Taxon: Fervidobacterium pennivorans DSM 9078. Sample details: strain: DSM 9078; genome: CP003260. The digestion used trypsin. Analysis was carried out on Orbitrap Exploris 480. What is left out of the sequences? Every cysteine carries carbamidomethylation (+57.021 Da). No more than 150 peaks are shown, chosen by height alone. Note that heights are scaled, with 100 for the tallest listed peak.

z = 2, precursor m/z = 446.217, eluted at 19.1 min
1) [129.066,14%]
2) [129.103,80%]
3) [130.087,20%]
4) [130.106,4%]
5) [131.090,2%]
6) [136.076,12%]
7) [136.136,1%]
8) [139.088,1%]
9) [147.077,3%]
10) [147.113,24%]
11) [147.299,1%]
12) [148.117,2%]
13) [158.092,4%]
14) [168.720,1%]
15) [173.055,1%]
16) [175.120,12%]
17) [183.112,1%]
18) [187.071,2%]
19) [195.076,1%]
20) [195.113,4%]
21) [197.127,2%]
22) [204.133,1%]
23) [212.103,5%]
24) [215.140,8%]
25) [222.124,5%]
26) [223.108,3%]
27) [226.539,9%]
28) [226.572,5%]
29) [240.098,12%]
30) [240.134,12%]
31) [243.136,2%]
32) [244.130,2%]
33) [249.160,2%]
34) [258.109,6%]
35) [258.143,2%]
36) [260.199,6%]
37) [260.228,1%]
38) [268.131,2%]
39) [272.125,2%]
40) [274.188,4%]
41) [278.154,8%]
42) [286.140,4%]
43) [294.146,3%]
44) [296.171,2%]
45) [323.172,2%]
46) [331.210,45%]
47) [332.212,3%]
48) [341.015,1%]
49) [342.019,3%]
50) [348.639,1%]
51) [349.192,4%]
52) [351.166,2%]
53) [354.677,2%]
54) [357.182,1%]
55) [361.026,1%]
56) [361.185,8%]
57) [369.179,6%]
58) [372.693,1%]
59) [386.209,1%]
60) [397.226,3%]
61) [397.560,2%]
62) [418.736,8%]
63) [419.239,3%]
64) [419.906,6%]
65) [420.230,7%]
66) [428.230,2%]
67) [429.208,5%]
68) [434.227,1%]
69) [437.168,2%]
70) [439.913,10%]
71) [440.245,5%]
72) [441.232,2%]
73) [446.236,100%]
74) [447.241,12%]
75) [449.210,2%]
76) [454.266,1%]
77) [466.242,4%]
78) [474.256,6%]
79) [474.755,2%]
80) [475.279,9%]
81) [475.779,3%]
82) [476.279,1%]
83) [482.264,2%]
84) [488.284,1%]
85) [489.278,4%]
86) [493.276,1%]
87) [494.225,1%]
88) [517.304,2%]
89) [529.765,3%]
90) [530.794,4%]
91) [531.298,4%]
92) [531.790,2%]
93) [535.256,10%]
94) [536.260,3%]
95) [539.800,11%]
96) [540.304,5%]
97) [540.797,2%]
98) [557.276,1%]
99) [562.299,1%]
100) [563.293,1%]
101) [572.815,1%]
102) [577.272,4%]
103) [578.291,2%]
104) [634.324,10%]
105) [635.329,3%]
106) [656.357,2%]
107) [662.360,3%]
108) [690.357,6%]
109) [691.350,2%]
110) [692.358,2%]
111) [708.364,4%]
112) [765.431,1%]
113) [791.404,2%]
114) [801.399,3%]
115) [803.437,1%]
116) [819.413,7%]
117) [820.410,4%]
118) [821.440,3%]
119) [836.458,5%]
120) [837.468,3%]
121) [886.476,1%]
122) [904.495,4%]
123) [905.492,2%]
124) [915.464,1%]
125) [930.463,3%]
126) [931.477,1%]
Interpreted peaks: 129.103 is y1-18, 130.087 is y1-17, 130.106 is y1-18 isotope, 131.090 is y1-17 isotope, 147.113 is y1, 148.117 is y1 isotope, 240.098 is b2-18, 258.109 is b2, 268.131 is y5^2, 278.154 is y2, 349.192 is y3, 357.182 is b3, 372.693 is y7-18^2, 420.230 is y4, 535.256 is y5, 536.260 is y5 isotope, 634.324 is y6, 635.329 is y6 isotope
Top candidate: EQVDAAMK
Posterior probability: 0.99
Modifications: none
Calculated mass: 890.4168 Da
Explained intensity: 28%
Cleavages seen: 6 of 7
Order taken from the database: E1-Q2